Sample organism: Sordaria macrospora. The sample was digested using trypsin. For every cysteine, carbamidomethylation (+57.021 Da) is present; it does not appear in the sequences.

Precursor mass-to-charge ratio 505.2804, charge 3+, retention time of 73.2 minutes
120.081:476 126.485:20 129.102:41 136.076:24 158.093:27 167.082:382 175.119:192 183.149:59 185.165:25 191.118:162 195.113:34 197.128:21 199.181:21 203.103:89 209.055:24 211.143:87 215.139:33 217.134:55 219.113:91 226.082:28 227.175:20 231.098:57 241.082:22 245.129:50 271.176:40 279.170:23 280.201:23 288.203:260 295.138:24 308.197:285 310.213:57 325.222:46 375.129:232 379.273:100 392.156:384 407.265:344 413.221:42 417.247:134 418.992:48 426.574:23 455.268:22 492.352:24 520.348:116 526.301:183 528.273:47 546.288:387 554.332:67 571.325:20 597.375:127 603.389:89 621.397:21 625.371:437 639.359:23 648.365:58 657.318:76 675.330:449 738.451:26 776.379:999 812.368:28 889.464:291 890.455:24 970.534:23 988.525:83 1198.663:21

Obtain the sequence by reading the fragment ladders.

Neutral precursor mass: 1512.819 Da, from m/z 505.2804 at charge 3+.

y ladder, starting at 19.018 for water plus a proton, read from the C-terminus:
y1 175.119: +156.101 = R
y2 288.203: +113.084 = L/I
y3 417.247: +129.044 = E
y4 546.288: +129.041 = E
y5 675.330: +129.042 = E
y6 776.379: +101.049 = T
y7 889.464: +113.085 = L/I
y8 988.525: +99.061 = V
y10 1198.663: +210.138 = possibly L/I + P
From: last y ion; to: whole peptide (MH+); difference: 315.16 = an unread stretch

b ions, from the N-terminus, starting at a proton (1.007):
b2 219.113: +218.106 = possibly A + F
b4 413.221: +194.108 = perhaps P + P
b5 526.301: +113.080 = L/I
b6 625.371: +99.070 = V
b7 738.451: +113.080 = L/I

Between the cleavages of b 219.113 and y 1198.663, by the precursor mass: 97.06 = P
Between the cleavages of b 413.221 and y 1198.663, by the precursor mass: 97.05 = P

What the steps support is [218.106 Da]PPLVLTEEELR; they leave the rest open. I and L are not distinguished.

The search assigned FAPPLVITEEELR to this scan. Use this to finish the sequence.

Gap 218.106 -> FA (218.106)
The peptide's calculated mass is 1512.819 Da.

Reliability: firm, 99%
Ions assigned: 120.081: Imm-F, 158.093: y1-NH3, 175.119: y1, 183.149: internal-PL-CO, 191.118: a2, 195.113: internal-PP, 197.128: internal-IT-H2O, 203.103: internal-TE-CO, 211.143: internal-PL, 215.139: internal-IT, 219.113: b2, 231.098: internal-TE, 271.176: y2-NH3, 288.203: y2, 308.197: internal-PPL, 310.213: internal-PLV, 407.265: internal-PPLV, 413.221: b4, 417.247: y3, 520.348: internal-PPLVI, 526.301: b5, 528.273: y4-H2O, 546.288: y4, 597.375: a6, 621.397: internal-PPLVIT, 625.371: b6, 639.359: y11-H2O++, 648.365: y11++, 657.318: y5-H2O, 675.330: y5, 738.451: b7, 776.379: y6, 889.464: y7, 988.525: y8, 1198.663: y10